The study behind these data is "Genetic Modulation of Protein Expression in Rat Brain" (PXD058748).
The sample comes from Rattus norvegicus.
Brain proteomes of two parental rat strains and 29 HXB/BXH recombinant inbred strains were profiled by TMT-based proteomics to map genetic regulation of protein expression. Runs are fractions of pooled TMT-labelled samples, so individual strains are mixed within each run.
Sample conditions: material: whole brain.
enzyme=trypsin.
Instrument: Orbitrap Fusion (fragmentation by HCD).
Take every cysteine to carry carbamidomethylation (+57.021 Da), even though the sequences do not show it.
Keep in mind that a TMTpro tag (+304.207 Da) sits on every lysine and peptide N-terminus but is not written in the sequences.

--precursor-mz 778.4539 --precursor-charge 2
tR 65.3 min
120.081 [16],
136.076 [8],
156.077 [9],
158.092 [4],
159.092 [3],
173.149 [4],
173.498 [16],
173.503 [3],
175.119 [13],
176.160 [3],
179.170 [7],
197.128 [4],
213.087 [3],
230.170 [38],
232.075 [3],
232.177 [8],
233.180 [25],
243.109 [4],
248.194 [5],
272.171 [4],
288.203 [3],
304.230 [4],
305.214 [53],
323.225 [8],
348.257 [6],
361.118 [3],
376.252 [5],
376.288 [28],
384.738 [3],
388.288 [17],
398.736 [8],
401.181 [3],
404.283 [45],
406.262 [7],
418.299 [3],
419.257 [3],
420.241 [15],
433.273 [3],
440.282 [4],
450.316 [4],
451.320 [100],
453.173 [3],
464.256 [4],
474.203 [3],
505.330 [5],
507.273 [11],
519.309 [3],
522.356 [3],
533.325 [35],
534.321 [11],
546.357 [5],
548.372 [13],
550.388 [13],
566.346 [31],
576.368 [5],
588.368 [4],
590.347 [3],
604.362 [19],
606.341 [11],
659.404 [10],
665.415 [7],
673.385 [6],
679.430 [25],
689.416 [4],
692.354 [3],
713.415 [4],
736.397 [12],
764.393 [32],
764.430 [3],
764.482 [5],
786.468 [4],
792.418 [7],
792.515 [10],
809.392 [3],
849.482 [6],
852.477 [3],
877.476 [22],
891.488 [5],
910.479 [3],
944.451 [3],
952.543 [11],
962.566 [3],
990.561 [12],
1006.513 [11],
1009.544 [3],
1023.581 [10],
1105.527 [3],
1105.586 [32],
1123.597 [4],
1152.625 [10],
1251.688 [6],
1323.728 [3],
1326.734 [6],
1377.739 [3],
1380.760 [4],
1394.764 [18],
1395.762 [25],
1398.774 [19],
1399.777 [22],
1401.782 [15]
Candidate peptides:
1. VEACLLDK (confidence 0.99)
Precursor error: -0.3 ppm
Explained intensity: 47%
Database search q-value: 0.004
Taxon: Rattus norvegicus
Assigned peaks: 305.214 -> intact tag | 361.118 -> internal-EAC | 376.288 -> a1+ | 404.283 -> b1+ | 451.320 -> y1+ | 474.203 -> internal-EACL | 505.330 -> a2+ | 533.325 -> b2+ | 566.346 -> y2+ | 576.368 -> a3+ | 604.362 -> b3+ | 679.430 -> y3+ | 736.397 -> a4+ | 764.393 -> b4+ | 792.515 -> y4+ | 849.482 -> a5+ | 877.476 -> b5+ | 952.543 -> y5+ | 962.566 -> a6+ | 990.561 -> b6+ | 1023.581 -> y6+ | 1105.586 -> b7+ | 1152.625 -> y7+